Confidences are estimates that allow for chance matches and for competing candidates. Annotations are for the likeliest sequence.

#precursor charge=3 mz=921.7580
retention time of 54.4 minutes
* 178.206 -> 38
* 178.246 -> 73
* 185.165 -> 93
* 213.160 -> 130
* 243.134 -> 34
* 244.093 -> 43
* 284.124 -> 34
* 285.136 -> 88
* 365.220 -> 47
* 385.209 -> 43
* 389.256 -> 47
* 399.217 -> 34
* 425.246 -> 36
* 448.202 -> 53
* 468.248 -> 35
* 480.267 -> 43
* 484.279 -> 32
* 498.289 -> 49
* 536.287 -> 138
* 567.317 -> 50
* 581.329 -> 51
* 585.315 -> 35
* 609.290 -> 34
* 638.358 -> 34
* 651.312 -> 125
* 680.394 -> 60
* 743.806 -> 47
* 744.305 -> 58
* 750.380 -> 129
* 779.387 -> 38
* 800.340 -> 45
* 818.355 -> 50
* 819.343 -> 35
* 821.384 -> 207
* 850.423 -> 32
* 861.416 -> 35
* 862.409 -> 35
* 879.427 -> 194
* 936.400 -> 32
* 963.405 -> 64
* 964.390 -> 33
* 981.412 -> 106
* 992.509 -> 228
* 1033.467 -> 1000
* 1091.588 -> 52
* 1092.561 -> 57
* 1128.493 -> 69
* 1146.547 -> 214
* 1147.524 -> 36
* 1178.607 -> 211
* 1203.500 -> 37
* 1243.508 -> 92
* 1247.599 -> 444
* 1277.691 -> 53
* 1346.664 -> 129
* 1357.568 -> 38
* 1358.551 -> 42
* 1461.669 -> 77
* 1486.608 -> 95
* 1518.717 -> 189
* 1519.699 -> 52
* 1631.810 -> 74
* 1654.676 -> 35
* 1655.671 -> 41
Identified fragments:
365.220  y3
536.287  y5
651.312  y6
750.380  y7
879.427  y8
992.509  y9
1091.588  y10
1178.607  y11
1277.691  y12
285.136  b2
448.202  b3
818.355  b7
981.412  b8
1128.493  b9
1243.508  b10
1357.568  b11
1486.608  b12
743.806  b12^2
861.416  y8-18
862.409  y8-17
800.340  b7-18
963.405  b8-18
1654.676  b14-18
1655.671  b14-17
744.305  b12^2+i
Assignment: FHYGPDTYFDNEVSVLEVDGNFAK 99%
PTMs: none
Theoretical neutral mass: 2762.2500 Da
Mass error: +0.8 ppm
Explained intensity: 36%
Order taken from the database: F1-H2, G4-T7, G20-N21, F22-K24
Further peaks fit a co-eluting peptide: VLLGDVTLPDGMEDTLR, 2+, precursor 922.48. Ions: b2 213.160, y3 389.256, y7 821.384, y9 1033.467, y10 1146.547, y11 1247.599, y12 1346.664, y14 1518.717, y15 1631.810

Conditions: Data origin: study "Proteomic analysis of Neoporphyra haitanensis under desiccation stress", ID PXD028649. The biological source of the sample is Pyropia haitanensis. Sample conditions: material: thalli; treatment: desiccation to 5% relative water content. The digest was prepared with trypsin. Instrument = Orbitrap Fusion Lumos; fragmentation = HCD.